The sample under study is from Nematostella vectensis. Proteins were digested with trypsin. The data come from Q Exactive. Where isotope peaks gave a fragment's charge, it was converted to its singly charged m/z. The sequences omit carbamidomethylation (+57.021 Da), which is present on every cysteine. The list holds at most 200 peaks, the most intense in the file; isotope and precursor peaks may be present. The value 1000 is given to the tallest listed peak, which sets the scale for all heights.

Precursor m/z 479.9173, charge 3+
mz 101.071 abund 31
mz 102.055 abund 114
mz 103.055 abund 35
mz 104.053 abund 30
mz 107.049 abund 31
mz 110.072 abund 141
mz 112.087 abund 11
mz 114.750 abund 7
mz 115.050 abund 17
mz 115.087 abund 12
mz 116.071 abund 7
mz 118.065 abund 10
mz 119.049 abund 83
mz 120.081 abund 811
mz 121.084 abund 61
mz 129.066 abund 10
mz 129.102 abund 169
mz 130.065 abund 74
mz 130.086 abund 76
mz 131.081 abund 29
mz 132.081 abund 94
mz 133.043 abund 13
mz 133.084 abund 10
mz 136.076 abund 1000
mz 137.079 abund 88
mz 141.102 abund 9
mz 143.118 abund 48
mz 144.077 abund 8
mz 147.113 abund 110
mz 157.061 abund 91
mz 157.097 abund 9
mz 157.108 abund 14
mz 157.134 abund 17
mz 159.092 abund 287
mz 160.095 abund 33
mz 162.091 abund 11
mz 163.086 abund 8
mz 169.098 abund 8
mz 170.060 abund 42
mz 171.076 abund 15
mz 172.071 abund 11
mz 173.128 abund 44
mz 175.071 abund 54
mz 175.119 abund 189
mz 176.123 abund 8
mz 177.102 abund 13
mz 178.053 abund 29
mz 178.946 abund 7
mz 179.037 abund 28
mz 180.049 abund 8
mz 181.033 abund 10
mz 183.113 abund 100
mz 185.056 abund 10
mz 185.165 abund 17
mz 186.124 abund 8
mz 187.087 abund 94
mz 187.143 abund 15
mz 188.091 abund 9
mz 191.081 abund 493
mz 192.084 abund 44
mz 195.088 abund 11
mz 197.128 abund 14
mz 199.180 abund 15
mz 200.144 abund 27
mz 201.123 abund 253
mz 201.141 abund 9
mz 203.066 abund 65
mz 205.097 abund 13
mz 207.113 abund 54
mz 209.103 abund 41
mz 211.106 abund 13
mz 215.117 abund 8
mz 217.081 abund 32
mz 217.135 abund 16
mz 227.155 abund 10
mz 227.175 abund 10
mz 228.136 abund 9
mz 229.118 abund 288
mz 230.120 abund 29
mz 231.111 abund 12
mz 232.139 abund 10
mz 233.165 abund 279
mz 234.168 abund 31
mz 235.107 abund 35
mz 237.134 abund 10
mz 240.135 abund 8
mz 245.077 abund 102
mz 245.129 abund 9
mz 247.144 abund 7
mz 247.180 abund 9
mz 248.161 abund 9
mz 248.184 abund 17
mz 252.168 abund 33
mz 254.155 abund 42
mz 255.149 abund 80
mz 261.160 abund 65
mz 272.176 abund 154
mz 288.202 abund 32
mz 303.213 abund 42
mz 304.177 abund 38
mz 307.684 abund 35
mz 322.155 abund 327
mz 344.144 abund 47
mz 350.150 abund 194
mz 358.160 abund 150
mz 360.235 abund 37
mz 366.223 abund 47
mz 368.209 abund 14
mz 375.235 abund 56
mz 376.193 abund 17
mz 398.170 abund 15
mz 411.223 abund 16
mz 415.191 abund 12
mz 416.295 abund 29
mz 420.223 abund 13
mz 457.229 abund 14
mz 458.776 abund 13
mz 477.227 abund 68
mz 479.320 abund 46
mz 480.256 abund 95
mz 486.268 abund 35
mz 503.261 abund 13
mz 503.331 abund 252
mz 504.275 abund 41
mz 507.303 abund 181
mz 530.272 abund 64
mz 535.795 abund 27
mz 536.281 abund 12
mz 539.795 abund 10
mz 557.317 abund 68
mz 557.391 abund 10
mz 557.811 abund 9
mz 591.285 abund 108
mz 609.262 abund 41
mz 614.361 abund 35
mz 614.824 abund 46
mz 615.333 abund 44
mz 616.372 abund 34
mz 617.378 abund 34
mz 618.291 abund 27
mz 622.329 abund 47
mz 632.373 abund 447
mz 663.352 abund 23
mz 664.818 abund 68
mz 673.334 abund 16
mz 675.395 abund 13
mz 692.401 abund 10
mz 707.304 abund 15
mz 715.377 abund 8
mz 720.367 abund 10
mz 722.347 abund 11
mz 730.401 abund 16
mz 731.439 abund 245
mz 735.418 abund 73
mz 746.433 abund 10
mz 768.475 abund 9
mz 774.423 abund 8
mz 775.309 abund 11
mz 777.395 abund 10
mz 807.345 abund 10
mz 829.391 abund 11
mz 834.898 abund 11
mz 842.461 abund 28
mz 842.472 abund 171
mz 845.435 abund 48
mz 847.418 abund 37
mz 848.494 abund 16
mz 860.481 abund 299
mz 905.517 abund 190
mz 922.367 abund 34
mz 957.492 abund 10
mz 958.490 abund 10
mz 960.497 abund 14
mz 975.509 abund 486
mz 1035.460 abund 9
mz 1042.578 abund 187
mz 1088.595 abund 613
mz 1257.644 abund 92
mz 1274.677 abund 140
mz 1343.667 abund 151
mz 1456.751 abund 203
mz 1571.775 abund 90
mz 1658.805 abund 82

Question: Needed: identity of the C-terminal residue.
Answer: K, lysine.

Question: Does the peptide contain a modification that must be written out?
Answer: None to report.

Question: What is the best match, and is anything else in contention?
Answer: YWLDEVESLRK - 99%

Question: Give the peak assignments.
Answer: 147.11 = y1 | 303.21 = y2 | 416.30 = y3 | 503.33 = y4 | 252.17 = y4++ | 632.37 = y5 | 731.44 = y6 | 366.22 = y6++ | 860.48 = y7 | 975.51 = y8 | 1088.60 = y9 | 1274.68 = y10 | 350.15 = b2 | 707.30 = b5 | 129.10 = y1-H2O | 130.09 = y1-NH3 | 614.36 = y5-H2O | 307.68 = y5-H2O++ | 842.47 = y7-H2O | 957.49 = y8-H2O | 958.49 = y8-NH3 | 535.80 = y9-H2O++ | 536.28 = y9-NH3++ | 1257.64 = y10-NH3 | 322.16 = a2 | 173.13 = int. SL-CO | 183.11 = int. SL-H2O | 201.12 = int. SL | 217.08 = int. ES | 229.12 = int. LD | 245.08 = int. DE | 344.14 = int. DEV | 358.16 = int. LDE | 457.23 = int. LDEV | 486.27 = int. ESLR | 102.06 = imm E | 112.09 = imm R-NH3 | 136.08 = imm Y | 159.09 = imm W | 137.08 = imm Y 13C | 160.10 = imm W 13C | 230.12 = int. LD 13C